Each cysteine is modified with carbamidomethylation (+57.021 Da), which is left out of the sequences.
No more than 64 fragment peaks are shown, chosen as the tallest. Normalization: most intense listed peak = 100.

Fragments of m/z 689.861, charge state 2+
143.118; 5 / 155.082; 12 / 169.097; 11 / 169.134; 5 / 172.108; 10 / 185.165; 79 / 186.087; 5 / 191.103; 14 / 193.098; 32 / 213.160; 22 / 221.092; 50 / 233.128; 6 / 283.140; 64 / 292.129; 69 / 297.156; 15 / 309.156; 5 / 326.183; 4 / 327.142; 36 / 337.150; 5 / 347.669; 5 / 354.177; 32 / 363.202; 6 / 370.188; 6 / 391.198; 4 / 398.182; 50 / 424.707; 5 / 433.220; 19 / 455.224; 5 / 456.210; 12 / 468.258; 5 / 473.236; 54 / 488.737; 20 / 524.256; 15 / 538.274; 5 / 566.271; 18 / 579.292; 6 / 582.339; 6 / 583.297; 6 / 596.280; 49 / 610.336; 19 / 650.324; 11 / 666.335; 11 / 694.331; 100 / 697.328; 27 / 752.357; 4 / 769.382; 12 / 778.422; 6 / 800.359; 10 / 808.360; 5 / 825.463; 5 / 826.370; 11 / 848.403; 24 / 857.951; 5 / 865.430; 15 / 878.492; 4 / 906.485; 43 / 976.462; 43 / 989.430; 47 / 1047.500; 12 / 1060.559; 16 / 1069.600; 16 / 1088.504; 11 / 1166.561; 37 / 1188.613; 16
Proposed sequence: VLPYHPAQPGQAT
Reliability: very strong
Molecular formula: C63H95N17O18
Matched intensity: 49%
Cleavages seen: 6 of 12
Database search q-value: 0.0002
Protein: Chondroitin sulfate synthase 2 (Chpf, Q6IQX7)
Observed mass: 1377.707 Da
Order taken from the database: V1-L2, P3-H5, P6-A7, P9-G10, A12-T13
Assigned peaks: a2 = 185.165, y2 = 191.103, b2 = 213.160, int QPG = 283.140, int PAQ = 297.156, int AQPG = 354.177, int PYH = 398.182, y5-H2O = 455.224, y5-NH3 = 456.210, y5 = 473.236, int PYHPA = 566.271, int PAQPGQ = 579.292, a5 = 582.339, b5 = 610.336, int PYHPAQ = 694.331, y8-NH3 = 752.357, y8 = 769.382, b7 = 778.422, a8 = 878.492, b8 = 906.485, b10 = 1060.559, y11 = 1166.561, b11 = 1188.613

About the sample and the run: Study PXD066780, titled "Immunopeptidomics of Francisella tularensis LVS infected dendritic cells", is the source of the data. Digestion enzyme: none used. Spectrometer: Q Exactive.